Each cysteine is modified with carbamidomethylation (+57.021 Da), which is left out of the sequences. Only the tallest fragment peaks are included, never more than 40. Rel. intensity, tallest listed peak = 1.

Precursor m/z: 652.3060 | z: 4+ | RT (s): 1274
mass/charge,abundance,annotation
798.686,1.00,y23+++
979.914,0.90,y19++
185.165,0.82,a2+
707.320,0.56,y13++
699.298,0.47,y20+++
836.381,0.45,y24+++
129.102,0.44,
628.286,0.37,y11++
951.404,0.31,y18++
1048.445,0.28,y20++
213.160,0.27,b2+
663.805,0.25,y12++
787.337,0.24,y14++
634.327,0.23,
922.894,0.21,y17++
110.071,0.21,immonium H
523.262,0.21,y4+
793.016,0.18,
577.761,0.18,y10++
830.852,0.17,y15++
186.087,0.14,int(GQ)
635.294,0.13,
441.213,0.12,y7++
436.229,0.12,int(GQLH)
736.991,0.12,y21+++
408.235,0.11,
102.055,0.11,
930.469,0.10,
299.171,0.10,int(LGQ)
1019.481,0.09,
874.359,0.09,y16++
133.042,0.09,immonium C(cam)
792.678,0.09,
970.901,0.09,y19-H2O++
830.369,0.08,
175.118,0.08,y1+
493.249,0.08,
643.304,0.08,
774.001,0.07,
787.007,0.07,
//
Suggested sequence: VLGQLHGGPSSCSATGTN[+0.9840]RSDQYGR - very strong
Chemical formula: C105H168N36O40S
Theoretical neutral mass: 2605.1939 Da
Error: +0.4 ppm
Intensity explained: 81%
Bond coverage: 17 of 24
Source protein: Protease 1 (P15636)

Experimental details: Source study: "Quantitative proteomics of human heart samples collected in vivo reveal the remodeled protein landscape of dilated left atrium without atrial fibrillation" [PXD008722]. The sample material stems from Homo sapiens. Sample conditions: material: right atrium biopsy; clinical group: mitral valve regurgitation; fraction: 6. The proteins underwent trypsin digestion. The mass spectrometer used was Q Exactive, with HCD as the fragmentation method.